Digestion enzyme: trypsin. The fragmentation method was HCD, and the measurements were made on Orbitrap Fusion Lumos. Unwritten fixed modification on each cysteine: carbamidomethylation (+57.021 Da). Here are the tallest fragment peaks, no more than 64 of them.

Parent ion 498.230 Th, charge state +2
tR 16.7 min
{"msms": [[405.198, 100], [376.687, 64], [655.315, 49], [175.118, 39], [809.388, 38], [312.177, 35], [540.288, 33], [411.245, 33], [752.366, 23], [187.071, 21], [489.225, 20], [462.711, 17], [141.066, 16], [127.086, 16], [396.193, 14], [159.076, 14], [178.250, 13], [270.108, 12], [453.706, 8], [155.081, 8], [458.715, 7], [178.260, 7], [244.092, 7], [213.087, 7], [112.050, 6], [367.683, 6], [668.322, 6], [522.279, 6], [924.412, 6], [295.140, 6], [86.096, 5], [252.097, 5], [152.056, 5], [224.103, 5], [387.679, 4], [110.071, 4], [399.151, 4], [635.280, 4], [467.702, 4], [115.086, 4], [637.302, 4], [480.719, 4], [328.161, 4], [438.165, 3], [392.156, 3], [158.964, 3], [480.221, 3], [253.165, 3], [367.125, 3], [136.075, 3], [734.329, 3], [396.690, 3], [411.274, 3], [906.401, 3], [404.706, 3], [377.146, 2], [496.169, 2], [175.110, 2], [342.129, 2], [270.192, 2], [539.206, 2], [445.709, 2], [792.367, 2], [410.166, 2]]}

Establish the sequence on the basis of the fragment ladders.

In neutral form, the 2+ precursor at m/z 498.230 has a mass of 994.445 Da.

Stepping through the y ions from the C-terminus, beginning from water plus a proton (19.018):
y1 175.118: +156.100 = R
y2 312.177: +137.059 = H
y3 411.245: +99.068 = V
y4 540.288: +129.043 = E
y5 655.315: +115.027 = D
y6 752.366: +97.051 = P
y7 809.388: +57.022 = G
y8 924.412: +115.024 = D
Going from the last y ion to the whole peptide (MH+): 71.04 = A

b series from the N-terminal end, starting value H+ (1.007):
b 187.071: +186.064 = a gap, perhaps W, or A + D, or E + G
b 244.092: +57.021 = G

The matching peptide is ADGPDEVHR; 994.447 Da is its calculated mass.

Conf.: confident, 99%
Fragment ions: 175.118: y1 | 312.177: y2 | 411.245: y3 | 540.288: y4 | 655.315: y5 | 328.161: y5++ | 752.366: y6 | 376.687: y6++ | 809.388: y7 | 405.198: y7++ | 924.412: y8 | 462.711: y8++ | 187.071: b2 | 244.092: b3 | 522.279: y4-H2O | 637.302: y5-H2O | 367.683: y6-H2O++ | 792.367: y7-NH3 | 396.193: y7-H2O++ | 906.401: y8-H2O | 453.706: y8-H2O++ | 438.165: b5-H2O | 159.076: a2 | 489.225: p-H2O++ | 127.086: int(GP-CO) | 155.081: int(GP) | 213.087: int(PD) | 270.108: int(DGP) | 342.129: int(PDE) | 399.151: int(GPDE) | 110.071: H immonium